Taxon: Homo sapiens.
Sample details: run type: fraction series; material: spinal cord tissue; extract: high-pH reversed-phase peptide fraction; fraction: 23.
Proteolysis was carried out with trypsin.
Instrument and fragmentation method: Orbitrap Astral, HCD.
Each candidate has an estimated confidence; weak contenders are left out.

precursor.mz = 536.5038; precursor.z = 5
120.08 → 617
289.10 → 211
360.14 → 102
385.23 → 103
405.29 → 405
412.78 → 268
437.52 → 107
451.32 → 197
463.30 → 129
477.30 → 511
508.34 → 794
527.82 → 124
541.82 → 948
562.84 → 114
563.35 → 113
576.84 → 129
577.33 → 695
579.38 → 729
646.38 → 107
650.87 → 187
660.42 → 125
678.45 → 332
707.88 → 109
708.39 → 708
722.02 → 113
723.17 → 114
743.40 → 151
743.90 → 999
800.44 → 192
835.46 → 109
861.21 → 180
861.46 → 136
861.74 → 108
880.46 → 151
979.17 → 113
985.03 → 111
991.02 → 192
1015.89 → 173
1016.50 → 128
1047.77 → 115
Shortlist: {"[TMTpro]-SK[TMTpro]EEAFDAIC[Carbamidomethyl]QLVAGK[TMTpro]": "near certain"}
Mods: a TMTpro tag on the N-terminus, a TMTpro tag on K2, carbamidomethylation on C10 and a TMTpro tag on K16
Chemical formula: C100[13C]21H199N23[15N]6O35S
Calculated monoisotopic mass: 2677.4931 Da
Explained intensity: 69%
Bond coverage: 13 of 15
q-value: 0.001
Protein: Tubulin polymerization-promoting protein family member 3 (TPPP3, Q9BW30)
Location: 91-106
Species: Homo sapiens
Order taken from the database: S1-K2, Q11-L12
Annotation:
  743.90 b8^2+
  541.82 b4^2+
  508.34 y2
  579.38 y3
  708.39 b7^2+
  577.33 b5^2+
  120.08 immonium F
  477.30 b3^2+
  678.45 y4
  412.78 b2^2+
  289.10 int C[Carbamidomethyl]Q
  451.32 y1
  800.44 b9^2+
  650.87 b6^2+
  880.46 b10^2+